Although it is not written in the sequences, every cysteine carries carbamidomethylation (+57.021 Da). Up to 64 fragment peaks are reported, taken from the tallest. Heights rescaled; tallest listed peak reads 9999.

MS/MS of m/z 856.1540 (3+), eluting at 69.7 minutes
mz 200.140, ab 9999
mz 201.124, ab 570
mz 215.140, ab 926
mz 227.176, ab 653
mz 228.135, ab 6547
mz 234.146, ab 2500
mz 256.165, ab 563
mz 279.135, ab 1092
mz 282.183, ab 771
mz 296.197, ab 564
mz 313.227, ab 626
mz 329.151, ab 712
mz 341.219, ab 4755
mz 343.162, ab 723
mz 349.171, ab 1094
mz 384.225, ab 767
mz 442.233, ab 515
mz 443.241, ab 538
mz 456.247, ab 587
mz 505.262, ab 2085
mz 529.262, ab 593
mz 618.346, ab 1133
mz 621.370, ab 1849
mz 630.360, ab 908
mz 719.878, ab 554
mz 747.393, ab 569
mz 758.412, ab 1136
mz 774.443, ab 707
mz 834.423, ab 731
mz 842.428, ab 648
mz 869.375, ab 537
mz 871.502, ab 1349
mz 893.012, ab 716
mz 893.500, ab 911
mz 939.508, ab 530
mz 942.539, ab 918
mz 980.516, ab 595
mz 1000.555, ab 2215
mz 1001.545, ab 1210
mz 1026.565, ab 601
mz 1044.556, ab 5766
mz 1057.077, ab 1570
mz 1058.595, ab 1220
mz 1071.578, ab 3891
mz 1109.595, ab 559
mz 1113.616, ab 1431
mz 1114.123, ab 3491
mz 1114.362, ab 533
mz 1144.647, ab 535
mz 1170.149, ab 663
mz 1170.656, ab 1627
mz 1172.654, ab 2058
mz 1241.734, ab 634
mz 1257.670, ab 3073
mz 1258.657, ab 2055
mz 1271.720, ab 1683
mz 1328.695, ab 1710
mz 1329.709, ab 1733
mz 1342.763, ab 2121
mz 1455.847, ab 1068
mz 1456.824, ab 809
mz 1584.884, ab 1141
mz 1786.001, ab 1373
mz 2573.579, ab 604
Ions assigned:
a2	200.14
b2	228.14
y10	1044.56
b3	341.22
y21++ isotope	1114.12
y2	234.15
y13	1342.76
y5	505.26
y11	1172.65
y12	1271.72
y22++ isotope	1170.66
y20++	1057.08
y21++	1113.62
y15	1584.88
y6	618.35
y3	349.17
y14	1455.85
y18++	942.54
y8	834.42
int LND	343.16
y17++	893.01
y22++	1170.15
int LI	227.18
a3	313.23
int ILND	456.25
int SL	201.12
y7	747.39
int LNDV	442.23
Top hit: NLILNDVSLELAVKPLSEIGVDSK - 0.99
Modified residues: none
Precursor mass error: +5.3 ppm
Share of listed intensity explained: 60%
Bonds covered: 17 of 23
Protein: Insecticyanin-A-like (LOC113514606, A0ABM3MYY2)
Protein positions: 158-181
Order taken from the database: N1-L2, N5-D6, S8-L9, P15-L16, G20-V21, S23-K24

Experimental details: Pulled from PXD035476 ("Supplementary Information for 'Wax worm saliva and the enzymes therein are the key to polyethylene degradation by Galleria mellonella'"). The biological source of the sample is Galleria mellonella. Sample details: material: saliva; time: larva; medium: beeswax. Protease used: trypsin. Note that the instrument was Q Exactive HF.